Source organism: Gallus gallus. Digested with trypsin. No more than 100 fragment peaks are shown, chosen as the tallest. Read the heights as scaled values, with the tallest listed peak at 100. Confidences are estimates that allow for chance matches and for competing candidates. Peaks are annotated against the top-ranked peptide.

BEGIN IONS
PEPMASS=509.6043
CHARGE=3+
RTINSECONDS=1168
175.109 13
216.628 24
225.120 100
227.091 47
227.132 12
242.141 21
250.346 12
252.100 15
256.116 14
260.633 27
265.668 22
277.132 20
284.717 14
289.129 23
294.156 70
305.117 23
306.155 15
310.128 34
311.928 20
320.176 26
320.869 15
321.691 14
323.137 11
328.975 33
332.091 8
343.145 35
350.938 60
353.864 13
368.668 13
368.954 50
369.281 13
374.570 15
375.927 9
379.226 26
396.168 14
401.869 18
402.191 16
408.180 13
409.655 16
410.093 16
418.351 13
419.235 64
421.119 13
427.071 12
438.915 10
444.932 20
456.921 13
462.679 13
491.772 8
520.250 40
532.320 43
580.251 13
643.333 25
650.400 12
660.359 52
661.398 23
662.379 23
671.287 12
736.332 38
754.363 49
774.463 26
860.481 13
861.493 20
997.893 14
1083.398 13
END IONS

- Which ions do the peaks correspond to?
  - y1 +R, 175.109
- y2 +M, 306.155
- y3 +I, 419.235
- y4 +L, 532.320
- y5 +Q, 660.359
- y7 +SI, 860.481
- b2 +RH, 294.156
- b4 +PE, 520.250
- b4^2, 260.633
- b6 +FS, 754.363
- y2-NH3, 289.129
- y5-NH3, 643.333
- b2-NH3, 277.132
- b6-H2O, 736.332
- b6-H2O^2, 368.668

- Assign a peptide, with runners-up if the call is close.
  1. RHPEFSIQLIMR (confidence 0.90)

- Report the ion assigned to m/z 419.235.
  m/z 419.235 is labelled y3, which refers to the last 3 residues (IMR), charge 1+.

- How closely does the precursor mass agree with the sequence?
  The m/z should be 509.6135 in theory, so the error is -18.1 ppm.

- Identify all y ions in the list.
  y1, y2, y3, y4, y5 and y7.

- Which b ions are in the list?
  b2, b4 and b6.